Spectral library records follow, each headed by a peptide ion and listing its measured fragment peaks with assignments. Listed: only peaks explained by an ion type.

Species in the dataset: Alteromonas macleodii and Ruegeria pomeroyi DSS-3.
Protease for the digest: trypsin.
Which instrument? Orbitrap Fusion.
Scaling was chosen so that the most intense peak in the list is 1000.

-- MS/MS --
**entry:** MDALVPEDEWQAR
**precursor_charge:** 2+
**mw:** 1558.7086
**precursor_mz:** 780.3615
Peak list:
productMz = 1030.457; h = 1000; id = y8 / productMz = 318.111; h = 558; id = b3 / productMz = 247.074; h = 194; id = b2 / productMz = 300.155; h = 140; id = DAL internal / productMz = 431.195; h = 135; id = b4 / productMz = 403.201; h = 125; id = a4 / productMz = 1129.526; h = 116; id = y9 / productMz = 689.334; h = 113; id = y5 /
productMz = 399.223; h = 67; id = DALV internal / productMz = 804.363; h = 60; id = y6 / productMz = 185.165; h = 57; id = LV-CO internal / productMz = 213.159; h = 56; id = LV internal / productMz = 175.119; h = 54; id = y1 / productMz = 515.733; h = 53; id = y8++ / productMz = 560.293; h = 50; id = y4 / productMz = 185.128; h = 43; id = AL internal /
productMz = 1013.435; h = 33; id = y8-NH3 / productMz = 933.403; h = 31; id = y7 / productMz = 187.071; h = 25; id = DA internal / productMz = 471.172; h = 24; id = PEDE internal / productMz = 219.080; h = 23; id = a2 / productMz = 284.196; h = 22; id = ALV internal / productMz = 157.133; h = 22; id = AL-CO internal
Estimated confidence: 99%

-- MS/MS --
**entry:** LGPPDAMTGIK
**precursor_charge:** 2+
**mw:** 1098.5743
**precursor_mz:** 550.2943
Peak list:
productMz = 832.422; h = 1000; id = y8 / productMz = 465.242; h = 788; id = y9++ / productMz = 416.715; h = 343; id = y8++ / productMz = 735.369; h = 183; id = y7 / productMz = 620.343; h = 173; id = y6 / productMz = 986.498; h = 133; id = y10 / productMz = 155.081; h = 132; id = GP internal / productMz = 418.265; h = 126; id = y4 /
productMz = 171.113; h = 97; id = b2 / productMz = 284.124; h = 94; id = PDA internal / productMz = 929.475; h = 79; id = y9 / productMz = 260.196; h = 78; id = y2 / productMz = 783.367; h = 75; id = b8 / productMz = 755.378; h = 70; id = a8 / productMz = 213.087; h = 65; id = PD internal / productMz = 310.140; h = 61; id = PPD internal /
productMz = 317.220; h = 58; id = y3
Estimated confidence: 99%

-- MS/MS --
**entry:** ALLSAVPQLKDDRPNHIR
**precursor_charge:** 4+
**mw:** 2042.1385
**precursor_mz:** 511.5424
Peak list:
productMz = 744.904; h = 1000; id = y12++ / productMz = 157.133; h = 458; id = a2 / productMz = 496.939; h = 439; id = y12+++ / productMz = 454.246; h = 263; id = y7++ / productMz = 185.128; h = 255; id = b2 / productMz = 254.149; h = 213; id = LSA-H2O internal / productMz = 173.128; h = 206; id = LS-CO internal / productMz = 632.348; h = 183; id = y10++ /
productMz = 226.118; h = 136; id = PQ internal / productMz = 175.119; h = 128; id = y1 / productMz = 736.386; h = 124; id = y12-NH3++ / productMz = 201.123; h = 116; id = LS internal / productMz = 183.113; h = 110; id = LS-H2O internal / productMz = 636.354; h = 104; id = y5 / productMz = 159.076; h = 97; id = SA internal / productMz = 272.160; h = 86; id = LSA internal /
productMz = 396.732; h = 86; id = y6++ / productMz = 829.955; h = 78; id = y14++ / productMz = 696.377; h = 77; id = y11++ / productMz = 873.474; h = 73; id = y15++ / productMz = 575.807; h = 61; id = y9++ / productMz = 582.326; h = 57; id = PQLKD internal / productMz = 792.459; h = 57; id = y6 / productMz = 794.438; h = 54; id = y13++ /
productMz = 529.961; h = 44; id = y13+++ / productMz = 258.144; h = 42; id = SAV internal / productMz = 582.651; h = 40; id = y15+++ / productMz = 687.867; h = 39; id = y11-NH3++ / productMz = 339.203; h = 37; id = PQL internal
Estimated confidence: 99%

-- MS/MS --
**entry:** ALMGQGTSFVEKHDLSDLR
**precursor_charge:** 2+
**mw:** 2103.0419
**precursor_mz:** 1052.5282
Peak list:
productMz = 288.203; h = 1000; id = y2 / productMz = 855.431; h = 285; id = y7 / productMz = 603.347; h = 277; id = y5 / productMz = 1603.798; h = 217; id = y14 / productMz = 1112.569; h = 212; id = y9 / productMz = 1445.732; h = 194; id = y12 / productMz = 983.526; h = 191; id = y8 / productMz = 175.119; h = 181; id = y1 /
productMz = 718.372; h = 155; id = y6 / productMz = 1211.637; h = 148; id = y10 / productMz = 960.969; h = 133; id = y17++ M+1 / productMz = 185.128; h = 128; id = b2 / productMz = 1816.848; h = 127; id = b17 / productMz = 1044.023; h = 120; id = precursor-NH3++ / productMz = 157.133; h = 118; id = a2 / productMz = 1358.704; h = 114; id = y11 /
productMz = 1788.900; h = 92; id = y16 / productMz = 1546.790; h = 89; id = y13 / productMz = 960.464; h = 88; id = y17++ / productMz = 894.950; h = 86; id = y16++ / productMz = 317.127; h = 84; id = MGQ internal / productMz = 1501.703; h = 81; id = b14 / productMz = 802.906; h = 75; id = y14++ M+1 / productMz = 802.404; h = 64; id = y14++ /
productMz = 490.262; h = 63; id = y4 / productMz = 1368.656; h = 58; id = b13-H2O / productMz = 1043.518; h = 55; id = precursor-H2O++ / productMz = 373.188; h = 41; id = b4 / productMz = 158.092; h = 41; id = y1-NH3 / productMz = 1017.004; h = 40; id = y18++
Estimated confidence: 99%

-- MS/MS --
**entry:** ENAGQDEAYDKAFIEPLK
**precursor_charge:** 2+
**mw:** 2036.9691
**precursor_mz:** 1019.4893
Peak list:
productMz = 357.249; h = 1000; id = y3 / productMz = 244.092; h = 292; id = b2 / productMz = 1538.778; h = 281; id = y13 / productMz = 486.292; h = 254; id = y4 / productMz = 1010.474; h = 253; id = precursor-H2O++ / productMz = 468.284; h = 248; id = y4-H2O / productMz = 297.119; h = 237; id = b3-H2O / productMz = 1294.694; h = 229; id = y11 /
productMz = 945.577; h = 215; id = y8 / productMz = 226.082; h = 206; id = b2-H2O / productMz = 1223.666; h = 195; id = y10 / productMz = 1423.746; h = 185; id = y12 / productMz = 746.446; h = 183; id = y6 / productMz = 1060.609; h = 177; id = y9 / productMz = 354.141; h = 155; id = b4-H2O / productMz = 260.197; h = 154; id = y2 /
productMz = 211.144; h = 151; id = PL internal / productMz = 183.150; h = 129; id = PL-CO internal / productMz = 817.483; h = 120; id = y7 / productMz = 862.432; h = 70; id = y15++ / productMz = 599.374; h = 66; id = y5 / productMz = 186.088; h = 61; id = NA internal / productMz = 1681.737; h = 59; id = b15 / productMz = 315.131; h = 53; id = b3 /
productMz = 372.152; h = 52; id = b4 / productMz = 1421.583; h = 51; id = b13-H2O / productMz = 257.124; h = 50; id = AGQ internal / productMz = 301.114; h = 48; id = GQD internal
Estimated confidence: 99%

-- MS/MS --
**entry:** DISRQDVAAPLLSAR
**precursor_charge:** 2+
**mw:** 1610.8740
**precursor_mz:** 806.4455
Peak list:
productMz = 748.929; h = 1000; id = y14++ / productMz = 897.549; h = 574; id = y9 / productMz = 715.334; h = 488; id = b6 / productMz = 175.119; h = 446; id = y1 / productMz = 798.485; h = 374; id = y8 / productMz = 797.935; h = 373; id = precursor-NH3++ / productMz = 956.478; h = 342; id = b9 / productMz = 201.123; h = 316; id = a2 /
productMz = 797.440; h = 230; id = precursor-H2O++ / productMz = 1140.632; h = 211; id = y11 / productMz = 240.134; h = 171; id = AAP internal / productMz = 656.413; h = 161; id = y6 / productMz = 229.116; h = 146; id = b2 / productMz = 727.443; h = 138; id = y7 / productMz = 316.159; h = 134; id = y3-NH3 / productMz = 600.306; h = 134; id = b5 /
productMz = 1166.619; h = 130; id = b11 / productMz = 211.144; h = 114; id = PL internal / productMz = 472.253; h = 110; id = b4 / productMz = 1366.741; h = 107; id = b13
Estimated confidence: 99%